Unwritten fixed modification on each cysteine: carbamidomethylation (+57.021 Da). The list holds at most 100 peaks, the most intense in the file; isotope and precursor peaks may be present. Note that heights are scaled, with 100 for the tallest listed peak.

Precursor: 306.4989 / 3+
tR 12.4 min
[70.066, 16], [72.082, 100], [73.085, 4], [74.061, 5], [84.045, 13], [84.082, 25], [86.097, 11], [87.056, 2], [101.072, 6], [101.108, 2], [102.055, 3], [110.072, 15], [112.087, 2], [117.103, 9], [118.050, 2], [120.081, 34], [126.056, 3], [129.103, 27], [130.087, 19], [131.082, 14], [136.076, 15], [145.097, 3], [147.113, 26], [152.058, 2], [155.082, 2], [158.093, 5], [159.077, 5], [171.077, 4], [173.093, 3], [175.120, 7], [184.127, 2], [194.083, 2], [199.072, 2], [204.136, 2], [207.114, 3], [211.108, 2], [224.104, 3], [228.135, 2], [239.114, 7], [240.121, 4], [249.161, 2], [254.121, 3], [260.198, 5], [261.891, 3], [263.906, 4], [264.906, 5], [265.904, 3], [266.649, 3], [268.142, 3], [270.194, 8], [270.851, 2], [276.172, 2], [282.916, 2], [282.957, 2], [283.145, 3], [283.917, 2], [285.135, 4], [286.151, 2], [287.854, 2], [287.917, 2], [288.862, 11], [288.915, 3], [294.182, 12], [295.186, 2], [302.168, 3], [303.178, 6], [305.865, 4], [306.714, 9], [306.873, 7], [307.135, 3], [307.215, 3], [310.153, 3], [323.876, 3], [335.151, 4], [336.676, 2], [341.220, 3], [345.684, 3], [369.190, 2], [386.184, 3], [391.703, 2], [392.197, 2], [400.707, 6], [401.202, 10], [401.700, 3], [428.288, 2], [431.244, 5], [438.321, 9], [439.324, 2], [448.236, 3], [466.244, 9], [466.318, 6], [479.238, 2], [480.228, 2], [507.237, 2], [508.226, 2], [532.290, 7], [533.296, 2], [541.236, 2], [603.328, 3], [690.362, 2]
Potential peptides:
1. VQSATHFK (prob. 99%)
Error: -2.0 ppm
Precursor neutral mass: 916.475 Da
Fragment ions: 147.113 (y1); 74.061 (y1 2+); 294.182 (y2); 431.244 (y3); 532.290 (y4); 266.649 (y4 2+); 603.328 (y5); 302.168 (y5 2+); 690.362 (y6); 345.684 (y6 2+); 228.135 (b2); 129.103 (y1-H2O); 130.087 (y1-NH3); 276.172 (y2-H2O); 336.676 (y6-H2O 2+); 400.707 (y7-H2O 2+); 401.202 (y7-NH3 2+); 211.108 (b2-NH3); 131.082 (int SA-CO); 145.097 (int AT-CO); 155.082 (int AT-H2O); 159.077 (int SA); 173.093 (int AT); 239.114 (int TH); 285.135 (int HF); 310.153 (int ATH); 386.184 (int THF); 72.082 (immonium V); 84.045 (immonium Q-NH3); 84.082 (immonium K-NH3); 101.072 (immonium Q); 101.108 (immonium K); 110.072 (immonium H); 120.081 (immonium F); 73.085 (immonium V isotope); 295.186 (y2 isotope); 401.700 (y7-NH3 2+ isotope); 533.296 (y4 isotope)

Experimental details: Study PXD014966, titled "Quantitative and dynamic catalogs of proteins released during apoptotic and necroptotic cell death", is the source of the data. The sample is from Homo sapiens. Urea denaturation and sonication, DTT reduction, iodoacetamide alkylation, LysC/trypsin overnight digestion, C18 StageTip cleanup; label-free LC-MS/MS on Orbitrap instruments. Sample details: time: 1 h; method: label-free. Protease: trypsin. The peptide ions were fragmented by HCD.